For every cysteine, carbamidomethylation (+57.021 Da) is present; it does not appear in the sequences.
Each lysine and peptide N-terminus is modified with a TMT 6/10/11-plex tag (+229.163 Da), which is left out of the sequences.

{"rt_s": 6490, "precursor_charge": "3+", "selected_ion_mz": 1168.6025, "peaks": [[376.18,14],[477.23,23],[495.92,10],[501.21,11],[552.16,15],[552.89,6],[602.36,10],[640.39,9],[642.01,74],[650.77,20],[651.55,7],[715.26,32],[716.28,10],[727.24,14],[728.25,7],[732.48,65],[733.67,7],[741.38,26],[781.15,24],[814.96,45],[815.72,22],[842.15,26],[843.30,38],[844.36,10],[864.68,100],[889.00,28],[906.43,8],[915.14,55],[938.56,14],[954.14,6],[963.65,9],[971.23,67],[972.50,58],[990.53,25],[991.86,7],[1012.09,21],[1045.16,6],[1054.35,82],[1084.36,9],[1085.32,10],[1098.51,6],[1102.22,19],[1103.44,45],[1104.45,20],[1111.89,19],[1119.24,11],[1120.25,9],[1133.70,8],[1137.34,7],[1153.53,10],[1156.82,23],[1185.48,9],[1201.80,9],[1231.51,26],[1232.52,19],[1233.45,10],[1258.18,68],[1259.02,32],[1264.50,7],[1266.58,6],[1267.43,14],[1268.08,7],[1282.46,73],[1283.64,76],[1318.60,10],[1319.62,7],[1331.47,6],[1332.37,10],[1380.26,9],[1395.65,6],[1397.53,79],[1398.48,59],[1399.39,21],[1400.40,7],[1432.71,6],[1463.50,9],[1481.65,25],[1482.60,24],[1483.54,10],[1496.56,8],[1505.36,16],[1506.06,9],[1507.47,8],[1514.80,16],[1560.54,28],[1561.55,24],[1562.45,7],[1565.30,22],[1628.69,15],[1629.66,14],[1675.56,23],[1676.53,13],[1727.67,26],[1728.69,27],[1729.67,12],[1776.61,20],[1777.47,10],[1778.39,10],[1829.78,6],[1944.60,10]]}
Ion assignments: 376.18 y_1+ +K | 477.23 y_2+ +T | 727.24 y_4+ +SY | 842.15 y_5+ +D | 971.23 y_6+ +E | 1084.36 y_7+ +I | 1185.48 y_8+ +T | 1282.46 y_9+ +P | 1397.53 y_10+ +D | 1560.54 y_11+ +Y | 1675.56 y_12+ +D | 1776.61 y_13+ +T | 889.00 y_13++ | 938.56 y_14++ +V | 1012.09 y_15++ +F | 1137.34 y_17++ +SY | 501.21 b_3+ +SAL | 715.26 b_5+ +TI | 843.30 b_6+ +Q | 990.53 b_7+ +F | 1103.44 b_8+ +I | 552.16 b_8++ | 1231.51 b_9+ +Q | 1318.60 b_10+ +S | 1481.65 b_11+ +Y | 1628.69 b_12+ +F | 814.96 b_12++ | 1727.67 b_13+ +V | 864.68 b_13++ | 915.14 b_14++ +T | 972.50 b_15++ +D | 1054.35 b_16++ +Y | 1111.89 b_17++ +D | 1267.43 b_20++ +PTI | 1432.71 b_23++ +EDS | 1264.50 y_9-H2O+ | 1258.18 b_20-H2O++ | 716.28 b_5+ isotope | 728.25 y_4+ isotope | 844.36 b_6+ isotope | 1104.45 b_8+ isotope | 1232.52 b_9+ isotope | 1319.62 b_10+ isotope | 1398.48 y_10+ isotope | 1482.60 b_11+ isotope | 1561.55 y_11+ isotope | 1629.66 b_12+ isotope | 1676.53 y_12+ isotope | 1728.69 b_13+ isotope | 1777.47 y_13+ isotope
Best match: SALTIQFIQSYFVTDYDPTIEDSYTK, 99%
Chemical formula: C156[13C]8H245N31[15N]2O51 | Calculated mass: 3502.7801 Da | Precursor mass error: +1.6 ppm | Matched intensity: 65% | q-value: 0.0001 | Taxon: Mus musculus

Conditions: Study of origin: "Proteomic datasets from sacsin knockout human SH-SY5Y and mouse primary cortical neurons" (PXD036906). Sample from Mus musculus. Protein cleavage by trypsin. Fragmentation | CID. MS2 resolution: low (0.5 m/z tolerance).